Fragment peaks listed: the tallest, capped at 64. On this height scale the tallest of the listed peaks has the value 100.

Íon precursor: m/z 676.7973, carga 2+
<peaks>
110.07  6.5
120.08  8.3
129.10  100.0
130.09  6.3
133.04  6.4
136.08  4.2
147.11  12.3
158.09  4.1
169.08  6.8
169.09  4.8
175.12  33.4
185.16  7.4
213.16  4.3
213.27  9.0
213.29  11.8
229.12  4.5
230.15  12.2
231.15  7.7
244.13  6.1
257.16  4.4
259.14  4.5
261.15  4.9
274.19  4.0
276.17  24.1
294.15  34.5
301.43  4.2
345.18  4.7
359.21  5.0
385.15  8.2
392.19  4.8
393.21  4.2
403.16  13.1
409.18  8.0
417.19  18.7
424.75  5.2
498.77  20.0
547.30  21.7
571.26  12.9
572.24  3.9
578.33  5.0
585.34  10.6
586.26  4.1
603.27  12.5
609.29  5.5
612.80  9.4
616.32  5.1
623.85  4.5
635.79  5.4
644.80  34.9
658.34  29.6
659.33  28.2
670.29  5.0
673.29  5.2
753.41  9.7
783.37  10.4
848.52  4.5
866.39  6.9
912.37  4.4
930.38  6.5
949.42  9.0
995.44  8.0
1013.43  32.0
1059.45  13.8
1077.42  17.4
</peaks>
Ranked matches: {"FKM[Oxidation]EQTYDM[Oxidation]K": "99%"}
Elemental formula: C58H89N13O20S2; Calculated monoisotopic mass: 1351.5788 Da; Matched intensity: 50%; Cleavages seen: 8 of 9; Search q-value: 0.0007; Taxon: Danio rerio; Residues whose order the peaks leave open: E4-Q5
Explained peaks:
120.08,immonium F
129.10,y(1)-H2O
130.09,y(1)-NH3
136.08,immonium Y
147.11,y(1)
230.15,y(2)-CH4SO
259.14,b(2)-NH3
276.17,b(2)
294.15,y(2)
345.18,y(3)-CH4SO
359.21,b(3)-CH4SO
409.18,y(3)
572.24,y(4)
603.27,y(9)++
609.29,y(5)-CH4SO
644.80,precursor-CH4SO++
673.29,y(5)
866.39,y(7)-CH4SO
912.37,y(7)-H2O
930.38,y(7)
995.44,b(8)-CH4SO
1013.43,y(8)-CH4SO
1059.45,b(8)
1077.42,y(8)

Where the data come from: The specimen is from Danio rerio. Experimental condition: material: gastrointestinal tract. The protein sample was treated with trypsin for digestion. Instrument used: Q Exactive HF. Fragmentation used: HCD.